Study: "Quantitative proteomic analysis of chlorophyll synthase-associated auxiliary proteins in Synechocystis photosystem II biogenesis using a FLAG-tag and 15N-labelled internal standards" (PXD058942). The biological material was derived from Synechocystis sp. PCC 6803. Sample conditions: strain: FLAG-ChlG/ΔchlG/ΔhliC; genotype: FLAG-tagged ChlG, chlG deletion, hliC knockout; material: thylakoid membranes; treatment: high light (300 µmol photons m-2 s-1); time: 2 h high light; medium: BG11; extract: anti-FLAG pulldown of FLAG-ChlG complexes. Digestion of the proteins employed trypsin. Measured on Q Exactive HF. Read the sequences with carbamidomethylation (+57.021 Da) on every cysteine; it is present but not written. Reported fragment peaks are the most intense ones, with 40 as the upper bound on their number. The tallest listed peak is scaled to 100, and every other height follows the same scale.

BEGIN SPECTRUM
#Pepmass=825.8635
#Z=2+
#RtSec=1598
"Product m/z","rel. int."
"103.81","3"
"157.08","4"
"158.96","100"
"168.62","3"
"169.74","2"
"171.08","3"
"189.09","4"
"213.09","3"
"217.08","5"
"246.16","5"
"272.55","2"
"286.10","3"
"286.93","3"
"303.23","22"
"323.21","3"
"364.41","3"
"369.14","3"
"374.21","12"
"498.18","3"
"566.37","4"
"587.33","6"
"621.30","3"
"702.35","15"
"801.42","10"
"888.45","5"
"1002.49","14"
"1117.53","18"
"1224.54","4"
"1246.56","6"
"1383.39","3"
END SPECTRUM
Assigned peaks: 189.09 a2, 217.08 b2, 246.16 y2, 286.10 b3-18, 374.21 y3, 587.33 y5, 702.35 y6, 801.42 y7, 888.45 y8, 1002.49 y9, 1117.53 y10, 1246.56 y11
Sequence: TDSTEDNSVDNVQAR - very high, 99%
Modifications: none
Share of listed intensity explained: 38%
Bonds covered: 10 of 14
Taxon: Synechocystis sp.
Order not shown by the fragments: T1-D2, S3-T4, N11-V12, A14-R15